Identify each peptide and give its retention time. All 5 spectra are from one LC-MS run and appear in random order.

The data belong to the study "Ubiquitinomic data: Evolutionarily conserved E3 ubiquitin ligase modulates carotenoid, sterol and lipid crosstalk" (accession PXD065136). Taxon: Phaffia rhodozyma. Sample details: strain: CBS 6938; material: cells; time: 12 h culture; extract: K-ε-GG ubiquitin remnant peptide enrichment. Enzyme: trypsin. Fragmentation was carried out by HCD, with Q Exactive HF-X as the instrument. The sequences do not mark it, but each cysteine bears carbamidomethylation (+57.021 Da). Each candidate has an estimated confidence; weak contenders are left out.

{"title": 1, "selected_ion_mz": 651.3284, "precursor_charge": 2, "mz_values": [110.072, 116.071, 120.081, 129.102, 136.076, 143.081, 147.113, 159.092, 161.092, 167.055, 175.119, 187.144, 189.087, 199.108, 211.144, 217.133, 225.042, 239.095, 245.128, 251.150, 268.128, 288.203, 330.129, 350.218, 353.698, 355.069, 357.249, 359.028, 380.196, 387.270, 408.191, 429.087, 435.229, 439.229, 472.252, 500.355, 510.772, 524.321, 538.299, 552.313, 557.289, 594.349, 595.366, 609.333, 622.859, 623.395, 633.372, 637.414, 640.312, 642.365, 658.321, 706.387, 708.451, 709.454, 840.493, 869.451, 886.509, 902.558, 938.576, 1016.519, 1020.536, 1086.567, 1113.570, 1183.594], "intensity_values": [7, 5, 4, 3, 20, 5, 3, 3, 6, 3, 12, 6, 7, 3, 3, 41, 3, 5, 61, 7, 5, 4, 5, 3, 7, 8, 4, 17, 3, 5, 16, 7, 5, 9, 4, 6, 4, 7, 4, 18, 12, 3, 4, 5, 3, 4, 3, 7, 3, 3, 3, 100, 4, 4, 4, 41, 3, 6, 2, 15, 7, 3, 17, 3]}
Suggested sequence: STPFYPASYIR
Confidence in the match: very high, 99%
Assigned peaks: 120.081 F immonium; 136.076 Y immonium; 161.092 a2; 175.119 y1; 189.087 b2; 199.108 internal TP; 217.133 internal PF-CO; 245.128 internal PF; 268.128 b3-H2O; 288.203 y2; 353.698 y6(2+); 408.191 internal PFY; 435.229 y7(2+); 538.299 y4; 557.289 y9(2+); 609.333 y5; 706.387 y6; 869.451 y7; 1016.519 y8; 1113.570 y9
Eluted at 80.1 min

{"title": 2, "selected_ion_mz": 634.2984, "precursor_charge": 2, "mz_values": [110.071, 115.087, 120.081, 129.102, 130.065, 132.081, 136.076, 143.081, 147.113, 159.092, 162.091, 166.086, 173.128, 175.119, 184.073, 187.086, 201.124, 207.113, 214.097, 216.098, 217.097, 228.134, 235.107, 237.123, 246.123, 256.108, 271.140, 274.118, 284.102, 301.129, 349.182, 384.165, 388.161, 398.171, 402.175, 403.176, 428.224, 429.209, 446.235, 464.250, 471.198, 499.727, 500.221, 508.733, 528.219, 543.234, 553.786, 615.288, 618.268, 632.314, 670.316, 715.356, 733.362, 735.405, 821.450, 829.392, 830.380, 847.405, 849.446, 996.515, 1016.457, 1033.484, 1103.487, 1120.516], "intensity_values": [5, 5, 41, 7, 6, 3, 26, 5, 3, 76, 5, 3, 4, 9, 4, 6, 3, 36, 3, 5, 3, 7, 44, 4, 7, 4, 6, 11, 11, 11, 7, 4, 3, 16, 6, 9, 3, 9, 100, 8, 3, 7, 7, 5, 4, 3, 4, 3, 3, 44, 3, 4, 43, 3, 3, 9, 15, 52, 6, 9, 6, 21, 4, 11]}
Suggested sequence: FSWNTWPSSR
Confidence in the match: very high, 99%
Assigned peaks: 120.081 F immonium; 159.092 W immonium; 175.119 y1; 207.113 a2; 216.098 internal NT; 217.097 b2-H2O; 235.107 b2; 246.123 internal SW-CO; 256.108 internal SW-H2O; 274.118 internal SW; 301.129 internal WN; 349.182 y3; 384.165 internal WNT-H2O; 388.161 internal SWN; 402.175 internal WNT; 403.176 b3-H2O; 428.224 y4-H2O; 429.209 y4-NH3; 446.235 y4; 508.733 y8-NH3(2+); 615.288 y5-NH3; 618.268 b5-H2O; 632.314 y5; 715.356 y6-H2O; 733.362 y6; 829.392 y7-H2O; 830.380 y7-NH3; 847.405 y7; 1016.457 y8-NH3; 1033.484 y8; 1103.487 y9-NH3; 1120.516 y9
Eluted at 82.6 min

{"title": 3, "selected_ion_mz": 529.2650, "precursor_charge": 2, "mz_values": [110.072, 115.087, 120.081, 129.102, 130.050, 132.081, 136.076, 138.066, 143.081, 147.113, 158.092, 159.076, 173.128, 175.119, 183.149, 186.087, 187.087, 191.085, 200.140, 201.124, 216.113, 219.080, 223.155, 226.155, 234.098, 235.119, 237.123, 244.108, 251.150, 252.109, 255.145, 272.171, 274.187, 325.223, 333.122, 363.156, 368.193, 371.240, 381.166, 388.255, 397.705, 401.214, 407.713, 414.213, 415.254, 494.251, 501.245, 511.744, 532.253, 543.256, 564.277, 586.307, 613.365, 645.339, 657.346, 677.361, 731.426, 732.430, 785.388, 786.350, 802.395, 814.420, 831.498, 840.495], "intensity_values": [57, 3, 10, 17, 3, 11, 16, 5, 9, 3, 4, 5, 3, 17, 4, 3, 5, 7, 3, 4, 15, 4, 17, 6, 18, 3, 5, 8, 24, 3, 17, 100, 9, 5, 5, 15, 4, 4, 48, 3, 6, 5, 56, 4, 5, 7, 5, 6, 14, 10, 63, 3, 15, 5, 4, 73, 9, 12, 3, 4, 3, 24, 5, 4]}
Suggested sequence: GWHLYEPR
Confidence in the match: very high, 99%
Assigned peaks: 110.072 H immonium; 136.076 Y immonium; 158.092 y1-NH3; 175.119 y1; 216.113 a2; 223.155 internal HL-CO; 244.108 b2; 251.150 internal HL; 255.145 y2-NH3; 272.171 y2; 363.156 b3-H2O; 381.166 b3; 401.214 y3; 407.713 y6(2+); 414.213 internal HLY; 494.251 b4; 564.277 y4; 677.361 y5; 786.350 b6; 814.420 y6
Probably mixed in: SMNLPQIQK (2+, m/z 529.79): 147.113 y1; 219.080 b2; 333.122 b3; 388.255 y3; 543.256 b5; 613.365 y5; 840.495 y7
Eluted at 54.3 min

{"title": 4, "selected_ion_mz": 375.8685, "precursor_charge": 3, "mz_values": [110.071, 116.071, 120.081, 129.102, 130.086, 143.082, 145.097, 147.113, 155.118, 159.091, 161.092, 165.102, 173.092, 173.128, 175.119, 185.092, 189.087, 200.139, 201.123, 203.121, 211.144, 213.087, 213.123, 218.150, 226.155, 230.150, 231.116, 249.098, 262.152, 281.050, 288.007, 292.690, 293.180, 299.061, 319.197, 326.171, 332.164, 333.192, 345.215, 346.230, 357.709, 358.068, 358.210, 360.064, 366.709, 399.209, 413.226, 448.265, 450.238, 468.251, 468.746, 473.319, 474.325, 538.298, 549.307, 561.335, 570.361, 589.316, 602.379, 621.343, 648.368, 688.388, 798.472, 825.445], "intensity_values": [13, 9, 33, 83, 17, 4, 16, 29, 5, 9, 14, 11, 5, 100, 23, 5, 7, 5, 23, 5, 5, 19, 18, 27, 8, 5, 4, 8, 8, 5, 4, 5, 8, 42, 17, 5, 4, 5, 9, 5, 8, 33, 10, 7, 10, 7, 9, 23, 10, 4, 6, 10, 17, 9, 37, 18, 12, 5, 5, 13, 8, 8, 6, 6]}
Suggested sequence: TAQHVEIEAK
Confidence in the match: very high, 99%
Assigned peaks: 110.071 H immonium; 129.102 y1-H2O; 130.086 y1-NH3; 145.097 a2; 147.113 y1; 173.092 b2; 200.139 y2-H2O; 201.123 y2-NH3; 218.150 y2; 413.226 y7(2+); 468.251 y8-H2O(2+); 468.746 y8-NH3(2+); 589.316 y5; 688.388 y6; 825.445 y7
Eluted at 14.7 min

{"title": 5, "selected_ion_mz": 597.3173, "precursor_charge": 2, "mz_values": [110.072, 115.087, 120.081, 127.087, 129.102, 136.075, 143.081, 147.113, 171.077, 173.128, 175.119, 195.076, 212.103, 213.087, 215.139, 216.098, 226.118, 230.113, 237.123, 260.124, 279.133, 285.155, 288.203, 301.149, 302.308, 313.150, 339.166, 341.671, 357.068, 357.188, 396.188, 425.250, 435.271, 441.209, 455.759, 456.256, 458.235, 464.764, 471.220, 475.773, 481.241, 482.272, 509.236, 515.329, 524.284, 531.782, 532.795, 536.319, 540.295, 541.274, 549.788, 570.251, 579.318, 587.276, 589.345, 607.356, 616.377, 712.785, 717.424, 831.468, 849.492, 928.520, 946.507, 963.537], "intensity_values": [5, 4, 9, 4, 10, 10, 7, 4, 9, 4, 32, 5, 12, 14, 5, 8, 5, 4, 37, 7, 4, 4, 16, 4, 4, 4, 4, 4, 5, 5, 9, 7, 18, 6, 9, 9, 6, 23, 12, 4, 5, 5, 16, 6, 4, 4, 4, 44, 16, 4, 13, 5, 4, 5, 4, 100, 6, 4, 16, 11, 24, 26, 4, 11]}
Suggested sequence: [+42.0106]-STNK[+114.0429]ATFLR
Confidence in the match: very high, 99%
Assigned peaks: 120.081 F immonium; 175.119 y1; 213.087 b2-H2O; 216.098 internal TN; 288.203 y2; 357.188 internal NK[+114.0429]; 425.250 y6(2+); 435.271 y3; 458.235 internal TNK[+114.0429]; 482.272 y7(2+); 524.284 y8-NH3(2+); 532.795 y8(2+); 536.319 y4; 570.251 b4-NH3; 587.276 b4; 589.345 y5-H2O; 607.356 y5; 849.492 y6; 946.507 y7-NH3; 963.537 y7
Probably mixed in: TYPNTTGGIIR (2+, m/z 596.82): 515.329 y5; 616.377 y6; 717.424 y7; 831.468 y8; 928.520 y9
Eluted at 45.4 min